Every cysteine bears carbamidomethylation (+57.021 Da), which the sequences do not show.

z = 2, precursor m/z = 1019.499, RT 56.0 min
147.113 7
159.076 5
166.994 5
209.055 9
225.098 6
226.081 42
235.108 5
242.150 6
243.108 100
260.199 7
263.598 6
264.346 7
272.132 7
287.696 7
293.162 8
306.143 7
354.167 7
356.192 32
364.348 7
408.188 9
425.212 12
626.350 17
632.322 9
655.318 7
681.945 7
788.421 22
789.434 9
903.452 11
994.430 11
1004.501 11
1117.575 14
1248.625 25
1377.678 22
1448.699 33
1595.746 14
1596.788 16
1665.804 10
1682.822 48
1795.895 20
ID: NQISFAEMITDRDEGALK
How sure: very strong, 99%
Modifications: none; Molecular formula: C86H140N24O31S; Protein's organism: Madurella mycetomatis; Order taken from the database: N1-Q2, D13-A16
Marked peaks: y1 at 147.113, b2-H2O at 225.098, b2-NH3 at 226.081, int SF at 235.108, int QI at 242.150, b2 at 243.108, y2 at 260.199, int SFA at 306.143, b3 at 356.192, b4-H2O at 425.212, y6 at 632.322, y7 at 788.421, y8 at 903.452, y9 at 1004.501, y10 at 1117.575, y11 at 1248.625, y12 at 1377.678, y13 at 1448.699, y14 at 1595.746, y15-NH3 at 1665.804, y15 at 1682.822, y16 at 1795.895

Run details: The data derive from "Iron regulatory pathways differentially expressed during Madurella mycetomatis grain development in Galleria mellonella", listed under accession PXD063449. Source organism: Madurella mycetomatis. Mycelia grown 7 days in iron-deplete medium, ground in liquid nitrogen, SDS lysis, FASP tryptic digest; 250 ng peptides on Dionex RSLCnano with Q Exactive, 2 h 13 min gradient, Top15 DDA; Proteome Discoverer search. Conditions of this sample: strain: MM55; material: mycelia; treatment: iron limitation; time: 7 days; medium: iron-deplete yeast nitrogen base with glucose and glutamine, pH 6.5; extract: SDS lysate, FASP tryptic digest. The peptides come from proteins digested with trypsin. Data were collected with HCD fragmentation on Q Exactive.